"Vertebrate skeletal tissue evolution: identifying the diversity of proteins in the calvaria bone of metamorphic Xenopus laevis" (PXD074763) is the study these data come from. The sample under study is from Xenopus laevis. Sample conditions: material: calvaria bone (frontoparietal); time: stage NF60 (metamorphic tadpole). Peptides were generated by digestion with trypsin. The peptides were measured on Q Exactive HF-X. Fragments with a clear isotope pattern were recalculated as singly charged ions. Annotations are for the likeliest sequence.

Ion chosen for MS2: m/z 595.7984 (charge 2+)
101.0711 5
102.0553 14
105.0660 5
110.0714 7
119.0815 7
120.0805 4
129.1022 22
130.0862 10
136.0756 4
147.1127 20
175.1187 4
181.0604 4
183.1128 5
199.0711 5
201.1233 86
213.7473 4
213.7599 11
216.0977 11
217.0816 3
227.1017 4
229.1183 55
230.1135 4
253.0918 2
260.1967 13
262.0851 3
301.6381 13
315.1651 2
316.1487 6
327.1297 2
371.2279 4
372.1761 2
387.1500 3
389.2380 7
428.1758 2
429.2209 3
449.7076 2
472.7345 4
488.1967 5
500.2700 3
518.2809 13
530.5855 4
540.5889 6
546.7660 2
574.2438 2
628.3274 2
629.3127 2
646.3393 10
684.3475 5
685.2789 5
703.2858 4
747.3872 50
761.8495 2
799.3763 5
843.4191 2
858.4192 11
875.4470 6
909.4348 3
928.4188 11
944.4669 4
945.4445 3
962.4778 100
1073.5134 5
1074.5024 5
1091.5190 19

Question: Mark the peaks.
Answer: 147.1127: y1+; 260.1967: y2+; 389.2380: y3+; 518.2809: y4+; 646.3393: y5+; 747.3872: y6+; 875.4470: y7+; 962.4778: y8+; 1091.5190: y9+; 229.1183: b2+; 316.1487: b3+; 129.1022: y1-H2O+; 130.0862: y1-NH3+; 371.2279: y3-H2O+; 500.2700: y4-H2O+; 628.3274: y5-H2O+; 629.3127: y5-NH3+; 858.4192: y7-NH3+; 429.2209: y7-H2O++; 944.4669: y8-H2O+; 945.4445: y8-NH3+; 472.7345: y8-H2O++; 1073.5134: y9-H2O+; 1074.5024: y9-NH3+; 201.1233: a2+; 199.0711: internal ES-H2O; 216.0977: internal SQ; 217.0816: internal ES; 230.1135: internal QT; 372.1761: internal EEI; 387.1500: internal QEE; 488.1967: internal TQEE; 101.0711: imm(Q); 102.0553: imm(E)

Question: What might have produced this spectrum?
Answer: VESQTQEEIK
Confidence: high, 99%

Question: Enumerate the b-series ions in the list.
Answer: b2 and b3.

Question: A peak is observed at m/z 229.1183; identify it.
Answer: The m/z 229.1183 peak is b2+, meaning the first 2 residues (VE), charge 1+.

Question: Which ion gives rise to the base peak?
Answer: The ion observed at m/z 962.4778 is y8+. It represents the last 8 residues (SQTQEEIK), charge 1+.

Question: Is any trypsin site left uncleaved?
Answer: No, none.